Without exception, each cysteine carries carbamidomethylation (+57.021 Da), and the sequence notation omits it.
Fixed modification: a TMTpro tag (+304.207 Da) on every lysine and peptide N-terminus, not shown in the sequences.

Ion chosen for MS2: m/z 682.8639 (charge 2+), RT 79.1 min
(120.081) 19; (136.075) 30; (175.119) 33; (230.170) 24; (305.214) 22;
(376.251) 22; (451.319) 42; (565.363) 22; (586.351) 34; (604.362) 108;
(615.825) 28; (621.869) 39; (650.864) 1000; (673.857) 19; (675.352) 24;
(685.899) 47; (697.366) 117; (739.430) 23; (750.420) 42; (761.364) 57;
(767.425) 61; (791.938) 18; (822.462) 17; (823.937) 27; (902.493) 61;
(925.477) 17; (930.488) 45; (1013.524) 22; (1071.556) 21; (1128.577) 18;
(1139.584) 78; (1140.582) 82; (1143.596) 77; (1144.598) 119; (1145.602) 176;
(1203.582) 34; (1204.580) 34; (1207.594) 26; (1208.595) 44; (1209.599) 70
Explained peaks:
y1 175.119
y5 761.364
b1 376.251
b3 604.362
b4 767.425
b5 930.488
y5-CH4SO 697.366
y7-CH4SO 925.477
b3-H2O 586.351
b6-CH4SO 1013.524
a4 739.430
a5 902.493
p-CH4SO²⁺ 650.864
p-H2O²⁺ 673.857
imm(Y) 136.075
intact tag 305.214
Call: ALDYYM(ox)LR, high, 90%
Mass error: +0.1 ppm; Matched intensity: 60%; Backbone bonds with an ion: 5 of 7; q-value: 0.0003; From protein: Talin-1 (TLN1, Q9Y490); Residues: 67-74; Species: Homo sapiens; Observed mass: 1363.713 Da; Order taken from the database: L2-D3, M6-L7

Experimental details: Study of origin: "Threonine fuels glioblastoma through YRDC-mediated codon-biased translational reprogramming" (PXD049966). organism=Homo sapiens. The sample: strain: GSC456; material: glioblastoma stem cells; health: glioblastoma; fraction: 04. The protein sample was treated with trypsin for digestion. Which instrument and fragmentation? Orbitrap Fusion Lumos and HCD.